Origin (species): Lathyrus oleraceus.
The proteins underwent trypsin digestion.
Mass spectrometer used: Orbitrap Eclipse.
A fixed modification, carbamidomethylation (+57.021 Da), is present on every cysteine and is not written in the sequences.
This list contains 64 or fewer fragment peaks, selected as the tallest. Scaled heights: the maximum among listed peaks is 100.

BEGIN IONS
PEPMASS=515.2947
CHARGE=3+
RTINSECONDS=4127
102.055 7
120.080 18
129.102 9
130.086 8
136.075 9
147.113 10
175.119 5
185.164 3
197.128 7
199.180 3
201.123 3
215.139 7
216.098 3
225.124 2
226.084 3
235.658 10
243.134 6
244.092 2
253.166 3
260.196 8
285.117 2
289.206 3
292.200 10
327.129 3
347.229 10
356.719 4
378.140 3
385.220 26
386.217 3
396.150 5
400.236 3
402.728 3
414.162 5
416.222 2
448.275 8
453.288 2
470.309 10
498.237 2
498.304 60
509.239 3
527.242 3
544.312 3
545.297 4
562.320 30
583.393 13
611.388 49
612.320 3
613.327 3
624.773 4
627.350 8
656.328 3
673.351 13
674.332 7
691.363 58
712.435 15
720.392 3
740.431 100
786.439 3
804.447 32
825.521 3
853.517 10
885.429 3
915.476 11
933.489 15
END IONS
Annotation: imm E at 102.055 | y(1)-H2O at 129.102 | y(1)-NH3 at 130.086 | y(1) at 147.113 | int. SL at 201.123 | int. LE-CO at 215.139 | int. NT at 216.098 | int. LE-H2O at 225.124 | int. EN-H2O at 226.084 | int. LE at 243.134 | int. EN at 244.092 | b(2)-NH3 at 253.166 | y(2) at 260.196 | y(3) at 347.229 | b(3) at 385.220 | y(7)++ at 402.728 | y(4) at 448.275 | a(4) at 470.309 | b(4) at 498.304 | y(5)-H2O at 544.312 | y(5)-NH3 at 545.297 | y(5) at 562.320 | a(5) at 583.393 | b(5) at 611.388 | y(6)-H2O at 673.351 | y(6)-NH3 at 674.332 | y(6) at 691.363 | a(6) at 712.435 | b(6) at 740.431 | y(7)-H2O at 786.439 | y(7) at 804.447 | a(7) at 825.521 | b(7) at 853.517 | y(8)-H2O at 915.476 | y(8) at 933.489
Leading candidate: LRDILEIENTSLK
Match confidence: 99%
Calculated monoisotopic mass: 1542.8617 Da; Mass error: +0.4 ppm; Bond coverage: 10 of 12; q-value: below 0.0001; Source protein: Phosphotransferase (KIW84_011206, A0A9D4YPW2); Precursor neutral mass: 1542.862 Da; Order taken from the database: L1-D3